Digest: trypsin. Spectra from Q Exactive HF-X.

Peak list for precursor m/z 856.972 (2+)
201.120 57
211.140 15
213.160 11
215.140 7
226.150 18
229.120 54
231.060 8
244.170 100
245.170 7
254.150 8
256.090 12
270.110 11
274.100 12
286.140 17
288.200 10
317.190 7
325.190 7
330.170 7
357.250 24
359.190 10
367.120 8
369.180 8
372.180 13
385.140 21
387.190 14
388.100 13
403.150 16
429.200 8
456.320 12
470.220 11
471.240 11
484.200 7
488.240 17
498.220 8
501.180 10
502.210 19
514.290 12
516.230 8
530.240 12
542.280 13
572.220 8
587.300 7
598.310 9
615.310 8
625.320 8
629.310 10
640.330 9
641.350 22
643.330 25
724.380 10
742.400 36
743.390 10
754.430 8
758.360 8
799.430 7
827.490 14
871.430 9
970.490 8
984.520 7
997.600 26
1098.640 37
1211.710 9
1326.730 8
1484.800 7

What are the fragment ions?
a2 201.120, internal IV 213.160, internal IT 215.140, b2 229.120, y2 244.170, b3 286.140, y3 357.250, b4-H2O 369.180, internal IEE 372.180, b4 387.190, internal EGTD 403.150, internal GIEE 429.200, y4 456.320, b5-H2O 484.200, b5 502.210, b6 615.310, y7 827.490, y9 997.600, y10 1098.640, y11 1211.710, y12 1326.730, y14 1484.800

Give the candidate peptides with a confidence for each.
* VEGTDITGIEEIVIPK (99%)

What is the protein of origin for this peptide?
Small ribosomal subunit protein mS39 (Ptcd3, A0A8I6ANU2), residues 71 to 86.

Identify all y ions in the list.
y2, y3, y4, y7, y9, y10, y11, y12 and y14.

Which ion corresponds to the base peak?
Ion y2 is the peak at m/z 244.170: the last 2 residues (PK), charge 1+.